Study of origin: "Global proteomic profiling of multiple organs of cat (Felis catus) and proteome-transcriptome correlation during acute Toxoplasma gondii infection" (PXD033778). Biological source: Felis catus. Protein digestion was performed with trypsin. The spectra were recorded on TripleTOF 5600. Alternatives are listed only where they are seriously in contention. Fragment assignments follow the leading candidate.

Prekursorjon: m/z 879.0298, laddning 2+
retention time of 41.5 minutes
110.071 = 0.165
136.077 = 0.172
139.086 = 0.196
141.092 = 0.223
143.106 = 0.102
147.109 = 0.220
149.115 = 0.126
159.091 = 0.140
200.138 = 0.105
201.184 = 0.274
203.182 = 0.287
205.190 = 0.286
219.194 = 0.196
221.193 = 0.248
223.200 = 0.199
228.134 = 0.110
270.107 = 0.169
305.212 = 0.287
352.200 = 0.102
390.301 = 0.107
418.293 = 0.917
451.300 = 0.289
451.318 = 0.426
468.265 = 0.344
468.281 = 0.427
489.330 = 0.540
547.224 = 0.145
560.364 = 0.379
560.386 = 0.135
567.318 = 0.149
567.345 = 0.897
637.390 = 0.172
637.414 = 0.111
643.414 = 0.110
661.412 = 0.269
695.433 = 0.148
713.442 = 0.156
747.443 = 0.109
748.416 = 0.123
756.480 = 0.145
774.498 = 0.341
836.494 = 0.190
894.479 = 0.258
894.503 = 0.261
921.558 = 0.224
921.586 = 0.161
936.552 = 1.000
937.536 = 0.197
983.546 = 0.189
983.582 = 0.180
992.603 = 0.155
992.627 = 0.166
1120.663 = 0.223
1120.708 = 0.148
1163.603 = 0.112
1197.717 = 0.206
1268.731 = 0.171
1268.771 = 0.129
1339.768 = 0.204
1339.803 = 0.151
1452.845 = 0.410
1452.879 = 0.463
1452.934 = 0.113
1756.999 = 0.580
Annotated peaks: 451.318: y1, 637.390: y2, 836.494: y4, 983.546: y5, 1268.731: y8, 1339.768: y9, 418.293: b1, 489.330: b2, 560.364: b3, 661.412: b4, 774.498: b5, 921.558: b6, 992.603: b7, 1120.663: b8, 747.443: y3-H2O, 748.416: y3-NH3, 643.414: b4-H2O, 756.480: b5-H2O, 390.301: a1, 159.091: W immonium, 305.212: whole tag
Assignment: [iTRAQ8plex]-LAATLFAQWK[iTRAQ8plex], 99%
Modifications: an iTRAQ 8-plex tag on the N-terminus and an iTRAQ 8-plex tag on K10
Chemical formula: C70[13C]14H133N19[15N]2O19
Calculated mass: 1756.0497 Da
Error: -2.6 ppm
Cleavages seen: 9 of 9
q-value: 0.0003
Protein: Aminopeptidase N (ANPEP, P79171)
Observed mass: 1756.045 Da